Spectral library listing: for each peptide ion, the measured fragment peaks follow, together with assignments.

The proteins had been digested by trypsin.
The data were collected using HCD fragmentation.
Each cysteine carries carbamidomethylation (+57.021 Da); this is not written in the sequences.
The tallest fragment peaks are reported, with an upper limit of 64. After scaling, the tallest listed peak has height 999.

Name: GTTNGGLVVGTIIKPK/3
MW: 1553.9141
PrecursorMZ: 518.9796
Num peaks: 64
120.081 52
126.940 46
129.102 526 y1-H2O
131.082 425 a2
136.076 112
141.066 115 b2-H2O
147.113 100 y1
157.097 57 int VG
159.076 387 b2
171.149 44
172.072 60 int NG
187.144 109 int TI-CO
196.108 59
197.693 104
201.123 92
215.139 56 int TI
216.097 52 int TN
226.155 106 y2-H2O
228.134 148 int GGL
229.093 100 int NGG
242.114 154 b3-H2O
242.187 178 int IK
244.165 508 y2
254.150 184 int GTI-H2O
272.161 169 int GTI
299.062 227
299.206 42
313.115 52
327.203 106 int GGLV
341.234 97 y6-H2O++
342.178 105 int NGGL
343.162 39
369.745 54 y7-H2O++
371.231 52 int VGTI
372.261 270 y3
378.751 60 y7++
385.245 151 int GTII
419.280 48 y8-H2O++
424.217 42
425.214 43
426.199 63
428.288 39 y8++
484.308 48
485.345 378 y4
525.269 59
565.273 159
566.258 114
583.285 45 b7-H2O
584.270 106 b7-NH3
591.383 128 y12++
598.426 214 y5
647.314 57
648.399 40 y13++
664.340 208
665.330 230
682.344 55 b8-H2O
698.935 48 y14++
699.474 178 y6
738.486 147 y7-H2O
756.497 999 y7
788.471 42
837.552 133 y8-H2O
855.562 553 y8
954.633 270 y9
Confidence: 99%

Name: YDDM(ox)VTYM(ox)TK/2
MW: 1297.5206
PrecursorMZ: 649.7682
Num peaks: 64
126.931 49
129.102 141 y1-H2O
130.086 30 y1-NH3
136.076 999 imm Y
147.113 80 y1
182.044 60
199.071 26
207.113 44
219.115 21
230.149 28 y2-H2O
233.092 148
248.159 112 y2
251.102 193 a2
263.070 154 int DM(ox)
279.098 159 b2
303.430 32
331.198 26 y3-CH4SO
348.155 17
360.084 22
362.140 18 int DM(ox)V
376.111 19 b3-H2O
377.182 19 y3-H2O
378.095 93 int DDM(ox)
394.123 286 b3
395.140 18
395.195 135 y3
412.152 28 int TYM(ox)
421.209 19
431.156 21
477.163 60 b4-CH4SO
478.721 29
494.257 66 y4-CH4SO
530.225 22
536.234 48
541.159 122 b4
548.235 25
558.261 183 y4
585.771 26
595.308 221 y5-CH4SO
608.763 55
609.254 25
612.233 64 a5
617.766 78 precursor-CH4SO++
640.227 20 b5
641.294 20 y5-H2O
659.307 545 y5
677.264 24
690.352 25
694.377 122 y6-CH4SO
758.373 303 y6
759.387 53
777.410 24
823.368 17
841.405 97 y7-CH4SO
892.444 86
905.403 80 y7
956.439 199 y8-CH4SO
957.430 26
1007.460 65
1020.440 129 y8
1053.450 20
1071.461 149 y9-CH4SO
1135.465 141 y9
1145.445 22
Confidence: 99%